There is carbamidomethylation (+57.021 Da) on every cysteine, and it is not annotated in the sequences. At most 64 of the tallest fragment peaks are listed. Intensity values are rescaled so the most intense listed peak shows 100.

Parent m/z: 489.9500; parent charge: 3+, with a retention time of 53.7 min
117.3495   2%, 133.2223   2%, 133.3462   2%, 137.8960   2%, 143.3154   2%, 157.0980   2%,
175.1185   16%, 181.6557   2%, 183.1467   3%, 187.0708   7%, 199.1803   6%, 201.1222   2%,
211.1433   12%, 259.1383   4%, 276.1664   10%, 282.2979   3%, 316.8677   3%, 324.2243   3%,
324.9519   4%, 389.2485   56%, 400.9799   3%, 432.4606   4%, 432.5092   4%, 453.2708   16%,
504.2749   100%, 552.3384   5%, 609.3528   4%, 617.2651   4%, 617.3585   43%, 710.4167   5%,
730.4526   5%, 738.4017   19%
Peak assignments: 175.1185 y1 +R, 276.1664 y2 +T, 389.2485 y3 +L, 504.2749 y4 +D, 617.3585 y5 +L, 730.4526 y6 +L, 211.1433 b2 +PL, 324.2243 b3 +I, 453.2708 b4 +E, 552.3384 b5 +V, 609.3528 b6 +G, 738.4017 b7 +E, 259.1383 y2-17, 183.1467 a2, 157.0980 int. VG, 187.0708 int. GE
Best candidate: PLIEVGELLDLTR
Est. probability: 99%
Chemical formula: C66H114N16O21; Calculated mass: 1466.8344 Da; Error: -4.3 ppm; Matched intensity: 86%; Bond coverage: 11 of 12; Protein's organism: Homo sapiens

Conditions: Biological source: Homo sapiens. enzyme=trypsin. Which fragmentation method? HCD.